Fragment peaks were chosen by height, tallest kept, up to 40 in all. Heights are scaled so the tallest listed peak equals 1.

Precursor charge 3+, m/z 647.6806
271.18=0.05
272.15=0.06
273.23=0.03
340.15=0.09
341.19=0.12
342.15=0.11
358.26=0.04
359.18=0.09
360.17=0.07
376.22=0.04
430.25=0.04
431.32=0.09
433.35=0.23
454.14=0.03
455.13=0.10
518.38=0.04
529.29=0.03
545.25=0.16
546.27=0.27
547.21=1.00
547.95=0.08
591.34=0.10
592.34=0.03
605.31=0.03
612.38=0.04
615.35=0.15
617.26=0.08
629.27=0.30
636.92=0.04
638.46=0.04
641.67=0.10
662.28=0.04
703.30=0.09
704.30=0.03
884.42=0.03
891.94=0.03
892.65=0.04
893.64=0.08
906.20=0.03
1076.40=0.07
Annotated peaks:
b3^2 433.35
b5^2 518.38
p-18^3 641.67
b7^2 662.28
y9 1076.40
Peptide: [+229.1629]-K[+229.1629]YDAVC[+57.0215]QINSER 90%
Mods: a TMT 6/10/11-plex tag on the N-terminus, a TMT 6/10/11-plex tag on K1 and carbamidomethylation on C6
Monoisotopic mass: 1940.0191 Da
Error: +0.4 ppm
Intensity explained: 11%
Cleavages seen: 3 of 11
From protein: Dystonin (Dst, Q91ZU6)
Location: 5739-5750
Protein's organism: Mus musculus
Measured neutral mass: 1940.020 Da
Residues the ladder does not order: K1-D3, A4-V5, C6-Q7, I8-R12

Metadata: organism=Mus musculus. The protease here was trypsin. The fragments were produced by CID. Fragment m/z values are accurate only to about 0.5.